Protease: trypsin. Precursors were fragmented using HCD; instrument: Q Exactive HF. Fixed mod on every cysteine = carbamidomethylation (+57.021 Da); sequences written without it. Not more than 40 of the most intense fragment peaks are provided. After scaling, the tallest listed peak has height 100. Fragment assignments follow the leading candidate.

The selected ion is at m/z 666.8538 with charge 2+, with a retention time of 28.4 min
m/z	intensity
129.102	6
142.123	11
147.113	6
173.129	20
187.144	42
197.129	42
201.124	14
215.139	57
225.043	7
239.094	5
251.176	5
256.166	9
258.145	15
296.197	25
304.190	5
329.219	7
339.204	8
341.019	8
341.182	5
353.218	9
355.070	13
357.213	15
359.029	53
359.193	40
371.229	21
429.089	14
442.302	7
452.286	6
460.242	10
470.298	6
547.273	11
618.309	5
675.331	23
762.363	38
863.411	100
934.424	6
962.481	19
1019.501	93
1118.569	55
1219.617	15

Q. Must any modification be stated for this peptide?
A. No modifications to list.

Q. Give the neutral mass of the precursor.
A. 1331.693 Da [(m/z − 1.00728) × 2].

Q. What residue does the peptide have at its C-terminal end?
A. K, that is, lysine.

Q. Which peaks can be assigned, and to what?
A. y1-H2O (129.102); y1 (147.113); int. TV-CO (173.129); a2 (187.144); b2-H2O (197.129); int. TV (201.124); b2 (215.139); int. VGV (256.166); int. TVG (258.145); b3-H2O (296.197); y3-H2O (341.182); b4-H2O (353.218); int. TVGV (357.213); y3 (359.193); b4 (371.229); a5 (442.302); b5-H2O (452.286); y4 (460.242); b5 (470.298); y5 (547.273); y6 (618.309); y7 (675.331); y8 (762.363); y9 (863.411); y10 (962.481); y11 (1019.501); y12 (1118.569); y13 (1219.617)

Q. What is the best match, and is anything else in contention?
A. ITVGVTSGASTPDK (confidence 99%)

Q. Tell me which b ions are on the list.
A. b2, b4 and b5.

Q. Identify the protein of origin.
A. 4-hydroxy-3-methylbut-2-enyl diphosphate reductase (ispH, Q55643), residues 343 to 356.